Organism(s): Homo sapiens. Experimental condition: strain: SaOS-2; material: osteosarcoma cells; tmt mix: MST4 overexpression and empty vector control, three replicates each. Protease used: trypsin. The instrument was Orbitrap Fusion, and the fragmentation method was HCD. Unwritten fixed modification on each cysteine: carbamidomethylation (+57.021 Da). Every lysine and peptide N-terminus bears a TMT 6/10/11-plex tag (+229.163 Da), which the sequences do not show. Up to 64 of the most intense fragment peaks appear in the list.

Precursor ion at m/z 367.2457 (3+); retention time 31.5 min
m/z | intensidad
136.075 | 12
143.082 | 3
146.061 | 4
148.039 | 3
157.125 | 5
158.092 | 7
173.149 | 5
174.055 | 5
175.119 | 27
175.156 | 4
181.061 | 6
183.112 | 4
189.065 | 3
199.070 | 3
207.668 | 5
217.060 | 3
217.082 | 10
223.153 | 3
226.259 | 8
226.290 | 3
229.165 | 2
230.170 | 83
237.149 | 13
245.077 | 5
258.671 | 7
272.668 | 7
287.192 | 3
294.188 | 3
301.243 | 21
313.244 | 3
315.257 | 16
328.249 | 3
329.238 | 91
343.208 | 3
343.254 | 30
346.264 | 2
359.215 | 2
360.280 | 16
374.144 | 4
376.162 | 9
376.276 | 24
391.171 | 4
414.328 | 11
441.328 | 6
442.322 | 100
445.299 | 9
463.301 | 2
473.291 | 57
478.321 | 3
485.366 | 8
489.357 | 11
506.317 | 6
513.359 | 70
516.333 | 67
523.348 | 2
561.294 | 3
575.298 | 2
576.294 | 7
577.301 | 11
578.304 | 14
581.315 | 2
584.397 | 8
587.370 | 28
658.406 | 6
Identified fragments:
- y(1)+ +K, 376.276
- y(3)+ +S[-18.0106]A, 516.333
- y(3)++, 258.671
- y(4)+ +A, 587.370
- y(4)++, 294.188
- y(5)+ +A, 658.406
- b(1)+ +L, 343.254
- b(2)+ +V, 442.322
- b(3)+ +A, 513.359
- b(4)+ +A, 584.397
- a(1)+, 315.257
- a(2)+, 414.328
- a(3)+, 485.366
- int. AA, 143.082
- whole tag, 230.170
Best hit: LVAAS[-18.0106]AK
Match confidence: 85%
Next best: other (15%)
Calculated monoisotopic mass: 1098.7167 Da; Mass error: -1.3 ppm; Share of listed intensity explained: 51%; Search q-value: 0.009; Protein match: Cyclin-dependent kinase 5 activator 2 (CDK5R2, Q13319); Observed mass: 1098.715 Da; Residues whose order the peaks leave open: S5-A6